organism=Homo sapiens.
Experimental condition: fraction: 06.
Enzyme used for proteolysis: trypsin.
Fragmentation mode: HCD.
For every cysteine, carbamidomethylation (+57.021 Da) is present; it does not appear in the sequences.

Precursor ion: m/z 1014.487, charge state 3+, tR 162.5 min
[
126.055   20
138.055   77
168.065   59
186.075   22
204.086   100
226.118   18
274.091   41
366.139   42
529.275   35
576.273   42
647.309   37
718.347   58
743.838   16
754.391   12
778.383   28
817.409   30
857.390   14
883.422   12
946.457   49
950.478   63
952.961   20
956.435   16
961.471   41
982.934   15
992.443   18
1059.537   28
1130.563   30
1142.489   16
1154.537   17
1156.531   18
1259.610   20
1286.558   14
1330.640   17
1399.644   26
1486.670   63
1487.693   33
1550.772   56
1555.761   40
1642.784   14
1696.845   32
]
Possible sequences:
- RVSGEPQQ(deam)SGDGSLSPQAEAIEVAAGESAGR	80%
- RVSGEPQ(deam)QSGDGSLSPQAEAIEVAAGESAGR	15%
The peaks do not settle the modification site.
From protein: Chloride intracellular channel protein 6 (CLIC6, Q96NY7) | Position in protein: 291-321 | Organism: Homo sapiens | Neutral mass: 3040.439 Da
Assigned peaks for the first candidate:
[
126.055   20 unknown
138.055   77 unknown
168.065   59 unknown
186.075   22 unknown
204.086   100 unknown
226.118   18 internal PQ
274.091   41 unknown
366.139   42 unknown
529.275   35 b5+
576.273   42 y6+
647.309   37 y7+
718.347   58 y8+
743.838   16 b15++
754.391   12 b7+
778.383   28 y16++
817.409   30 y9+
857.390   14 unknown
883.422   12 b8+
946.457   49 y10+
950.478   63 y20++
952.961   20 unknown
956.435   16 b19++
961.471   41 unknown
982.934   15 b20-H2O++
992.443   18 unknown
1059.537   28 y11+
1130.563   30 y12+
1142.489   16 b11+
1154.537   17 unknown
1156.531   18 unknown
1259.610   20 y13+
1286.558   14 b13+
1330.640   17 y14+
1399.644   26 b14+
1486.670   63 b15+
1487.693   33 unknown
1550.772   56 unknown
1555.761   40 y16+
1642.784   14 y17+
1696.845   32 unknown
]